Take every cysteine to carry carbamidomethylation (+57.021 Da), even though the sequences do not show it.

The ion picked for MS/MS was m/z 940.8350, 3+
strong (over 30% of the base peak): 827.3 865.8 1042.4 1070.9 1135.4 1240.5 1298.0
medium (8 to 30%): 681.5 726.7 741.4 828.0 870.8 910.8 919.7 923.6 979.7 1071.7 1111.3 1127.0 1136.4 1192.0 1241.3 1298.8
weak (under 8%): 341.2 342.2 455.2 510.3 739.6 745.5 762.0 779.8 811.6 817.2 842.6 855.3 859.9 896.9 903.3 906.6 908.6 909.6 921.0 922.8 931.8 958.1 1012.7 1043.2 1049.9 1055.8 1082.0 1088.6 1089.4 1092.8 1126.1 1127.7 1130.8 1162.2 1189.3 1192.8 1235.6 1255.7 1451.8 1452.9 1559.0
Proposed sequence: LLDPLEGPFVFDNVKVEYIQTVER, very strong
Mods: none; Molecular formula: C131H202N30O39; Precursor error: +3.1 ppm; Bonds covered: 10 of 23; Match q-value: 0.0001; Observed mass: 2819.483 Da; Order not shown by the fragments: P8-V10, F11-D12, N13-E17, I19-R24
Peaks accounted for: y6 745.5, y7 +Y 908.6, y12^2 739.6, y14^2 +FD 870.8, y17^2 +PFV 1042.4, y18^2 +G 1070.9, y19^2 +E 1135.4, y20^2 +L 1192.0, y21^2 +P 1240.5, y21^3 827.3, y22^2 +D 1298.0, y22^3 865.8, b3 +LLD 342.2, b6 +PLE 681.5, y7 isotope 909.6

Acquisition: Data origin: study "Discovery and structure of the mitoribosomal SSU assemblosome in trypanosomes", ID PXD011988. Organism of origin: Trypanosoma brucei brucei TREU927. Sample details: strain: TREU927; material: affinity-purified mitoribosomal small subunit assembly intermediate. Digestion enzyme: trypsin. MS used: LTQ Orbitrap Elite. Expect fragment mass errors of up to 0.5 m/z.